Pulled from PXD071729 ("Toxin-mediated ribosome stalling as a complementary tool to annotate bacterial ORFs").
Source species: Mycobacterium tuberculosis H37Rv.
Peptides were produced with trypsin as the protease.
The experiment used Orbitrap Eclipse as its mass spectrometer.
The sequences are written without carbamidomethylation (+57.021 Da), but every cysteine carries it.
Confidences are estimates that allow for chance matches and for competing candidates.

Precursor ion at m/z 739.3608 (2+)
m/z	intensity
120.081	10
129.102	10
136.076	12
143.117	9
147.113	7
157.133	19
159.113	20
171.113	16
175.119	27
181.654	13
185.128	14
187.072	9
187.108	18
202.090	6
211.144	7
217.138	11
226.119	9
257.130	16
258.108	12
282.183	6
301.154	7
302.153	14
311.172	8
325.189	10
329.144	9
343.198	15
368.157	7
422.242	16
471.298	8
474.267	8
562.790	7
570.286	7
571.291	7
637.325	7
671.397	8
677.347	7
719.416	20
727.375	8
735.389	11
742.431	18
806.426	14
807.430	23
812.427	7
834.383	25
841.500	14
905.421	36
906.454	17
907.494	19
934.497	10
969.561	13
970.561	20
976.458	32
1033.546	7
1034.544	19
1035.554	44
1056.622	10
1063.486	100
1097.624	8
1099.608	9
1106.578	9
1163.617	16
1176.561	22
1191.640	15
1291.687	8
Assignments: {"y1 +R": 175.119, "y4 +LGE": 474.267, "y7 +CAE": 834.383, "y8 +A": 905.421, "y9 +A": 976.458, "y10 +S": 1063.486, "y11 +I": 1176.561, "b2 +VA": 171.113, "b3 +M": 302.153, "a2": 143.117, "int. ISAA": 343.198}
Proposed peptide: VAMISAACAELGER - 99%
Mass error: +0.4 ppm
Share of listed intensity explained: 32%
Bonds covered: 8 of 13
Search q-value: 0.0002
Species: Mycobacterium tuberculosis
Measured neutral mass: 1476.707 Da
Order taken from the database: V1-A2, C8-E10, L11-E13